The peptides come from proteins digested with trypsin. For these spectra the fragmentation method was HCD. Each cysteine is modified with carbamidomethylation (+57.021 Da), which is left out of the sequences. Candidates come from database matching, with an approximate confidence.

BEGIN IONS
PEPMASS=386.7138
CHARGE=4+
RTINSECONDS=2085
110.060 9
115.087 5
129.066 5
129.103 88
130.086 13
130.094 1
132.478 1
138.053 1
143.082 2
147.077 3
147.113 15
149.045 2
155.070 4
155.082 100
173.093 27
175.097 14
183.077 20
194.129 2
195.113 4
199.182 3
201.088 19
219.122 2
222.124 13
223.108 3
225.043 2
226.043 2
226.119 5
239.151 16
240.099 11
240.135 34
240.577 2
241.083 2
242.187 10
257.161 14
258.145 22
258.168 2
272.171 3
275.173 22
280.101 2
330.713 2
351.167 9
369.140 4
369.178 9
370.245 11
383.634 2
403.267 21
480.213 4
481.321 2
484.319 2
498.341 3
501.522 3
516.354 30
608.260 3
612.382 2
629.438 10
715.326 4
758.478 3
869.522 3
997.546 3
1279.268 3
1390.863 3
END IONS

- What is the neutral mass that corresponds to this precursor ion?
  Neutral mass: 1542.826 Da; formula: (m/z − 1.00728) × 4.

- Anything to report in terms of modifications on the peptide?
  No, nothing to report.

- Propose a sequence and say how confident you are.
  1. EAAEKEQELLKQK - 0.99

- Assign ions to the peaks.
    147.113 y1
  275.173 y2
  403.267 y3
  516.354 y4
  629.438 y5
  758.478 y6
  201.088 b2
  129.103 y1-18
  130.086 y1-17
  257.161 y2-18
  258.145 y2-17
  498.341 y4-18
  869.522 y7-17
  183.077 b2-18
  173.093 a2
  370.245 LKQ internal